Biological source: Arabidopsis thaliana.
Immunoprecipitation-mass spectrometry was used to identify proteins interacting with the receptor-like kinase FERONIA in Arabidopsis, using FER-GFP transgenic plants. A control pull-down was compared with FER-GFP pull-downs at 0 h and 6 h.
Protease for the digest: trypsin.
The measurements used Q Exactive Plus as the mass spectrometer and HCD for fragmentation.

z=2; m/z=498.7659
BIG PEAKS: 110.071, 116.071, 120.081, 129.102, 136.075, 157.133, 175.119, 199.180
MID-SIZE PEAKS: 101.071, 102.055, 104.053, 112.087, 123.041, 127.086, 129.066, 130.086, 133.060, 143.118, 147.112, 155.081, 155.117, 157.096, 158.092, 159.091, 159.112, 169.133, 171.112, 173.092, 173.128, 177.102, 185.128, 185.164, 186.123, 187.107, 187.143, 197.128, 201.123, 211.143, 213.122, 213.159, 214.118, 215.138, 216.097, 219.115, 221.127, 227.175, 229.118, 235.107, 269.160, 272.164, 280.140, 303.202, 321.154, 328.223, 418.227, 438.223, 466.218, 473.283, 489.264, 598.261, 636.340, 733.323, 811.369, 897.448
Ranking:
1) VGGFYAINR	85%
Modifications: none
Theoretical neutral mass: 995.5189 Da
Mass error: -1.6 ppm
Explained intensity: 31%
Bond coverage: 6 of 8
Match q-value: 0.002
Order taken from the database: A6-N8
Ions assigned: 175.119 is y1+, 473.283 is y4+, 636.340 is y5+, 897.448 is y8+, 157.096 is b2+, 214.118 is b3+, 158.092 is y1-NH3+, 129.102 is a2+, 186.123 is a3+, 112.087 is immonium R-NH3, 120.081 is immonium F, 136.075 is immonium Y